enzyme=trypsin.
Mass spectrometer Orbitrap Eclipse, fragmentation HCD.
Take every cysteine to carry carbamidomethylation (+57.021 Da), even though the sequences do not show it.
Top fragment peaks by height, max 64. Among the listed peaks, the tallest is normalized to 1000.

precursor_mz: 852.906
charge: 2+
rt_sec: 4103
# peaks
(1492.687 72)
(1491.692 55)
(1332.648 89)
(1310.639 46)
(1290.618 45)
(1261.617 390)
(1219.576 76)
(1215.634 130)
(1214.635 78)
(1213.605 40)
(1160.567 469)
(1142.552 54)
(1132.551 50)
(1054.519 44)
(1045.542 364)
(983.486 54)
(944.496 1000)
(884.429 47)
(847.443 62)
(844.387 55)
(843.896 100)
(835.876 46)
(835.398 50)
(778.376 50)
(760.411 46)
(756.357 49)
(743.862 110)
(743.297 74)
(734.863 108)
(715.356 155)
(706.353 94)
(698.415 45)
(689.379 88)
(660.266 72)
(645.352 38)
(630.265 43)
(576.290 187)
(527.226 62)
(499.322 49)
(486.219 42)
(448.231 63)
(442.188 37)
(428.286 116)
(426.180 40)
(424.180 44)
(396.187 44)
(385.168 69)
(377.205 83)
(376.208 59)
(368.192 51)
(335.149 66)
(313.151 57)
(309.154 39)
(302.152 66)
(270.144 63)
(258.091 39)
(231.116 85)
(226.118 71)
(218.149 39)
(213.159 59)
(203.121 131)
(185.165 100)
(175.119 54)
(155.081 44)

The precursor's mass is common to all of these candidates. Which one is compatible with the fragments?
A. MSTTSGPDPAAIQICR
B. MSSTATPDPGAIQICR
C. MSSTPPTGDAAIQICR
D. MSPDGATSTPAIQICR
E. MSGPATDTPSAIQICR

E
The counts of b and y ions that match are 7 for A, 7 for B, 7 for C, 9 for D and 15 for E.

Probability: 0.99
Explained peaks: 175.119 y1; 335.149 y2; 448.231 y3; 576.290 y4; 689.379 y5; 760.411 y6; 847.443 y7; 944.496 y8; 1045.542 y9; 1160.567 y10; 1261.617 y11; 1332.648 y12; 715.356 y13++; 743.862 y14++; 660.266 b7; 1142.552 y10-H2O; 706.353 y13-H2O++; 734.863 y14-H2O++; 778.376 y15-H2O++; 258.091 b3-H2O; 426.180 b5-H2O; 527.226 b6-H2O; 743.297 b8-H2O; 843.896 prec-H2O++; 844.387 prec-NH3++; 155.081 int(GP); 226.118 int(GPA); 270.144 int(PAT); 313.151 int(SGPA); 385.168 int(PATD); 486.219 int(PATDT)